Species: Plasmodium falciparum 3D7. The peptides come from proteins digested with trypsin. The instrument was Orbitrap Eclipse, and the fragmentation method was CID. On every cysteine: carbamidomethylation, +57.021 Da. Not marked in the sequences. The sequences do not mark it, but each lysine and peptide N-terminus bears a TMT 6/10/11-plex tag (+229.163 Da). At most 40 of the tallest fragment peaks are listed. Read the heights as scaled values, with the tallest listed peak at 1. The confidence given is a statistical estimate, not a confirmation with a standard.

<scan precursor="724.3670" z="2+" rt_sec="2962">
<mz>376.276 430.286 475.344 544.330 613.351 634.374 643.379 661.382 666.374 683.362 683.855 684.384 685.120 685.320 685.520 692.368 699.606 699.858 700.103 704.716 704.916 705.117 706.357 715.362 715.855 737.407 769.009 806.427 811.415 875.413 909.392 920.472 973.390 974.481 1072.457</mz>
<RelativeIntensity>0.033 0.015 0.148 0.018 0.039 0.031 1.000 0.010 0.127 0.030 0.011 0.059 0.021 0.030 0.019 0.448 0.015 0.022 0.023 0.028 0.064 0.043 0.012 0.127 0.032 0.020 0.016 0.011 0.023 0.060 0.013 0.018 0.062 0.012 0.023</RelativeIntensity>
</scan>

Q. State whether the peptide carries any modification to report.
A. Modified: yes (phosphorylation on S4 and oxidation on M5).

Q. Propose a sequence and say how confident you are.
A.
1. SINS[+79.9663]M[+15.9949]DVK	near certain, 99%

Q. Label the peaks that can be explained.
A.
ion	m/z
y1	376.276
y2	475.344
y4	737.407
b2	430.286
b3	544.330
b6	973.390
b7	1072.457
y5-H3PO4	806.427
y6-H3PO4	920.472
b4-H3PO4	613.351
b6-H3PO4	875.413
b6-CH4SO	909.392
b7-H3PO4	974.481
precursor-CH4SO++	692.368
precursor-H2O++	715.362
precursor-NH3++	715.855

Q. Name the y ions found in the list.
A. y1, y2 and y4.

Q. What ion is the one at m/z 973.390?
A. You are looking at b6 at m/z 973.390, which corresponds to the first 6 residues (SINSMD), charge 1+.

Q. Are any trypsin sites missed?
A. Count: 0.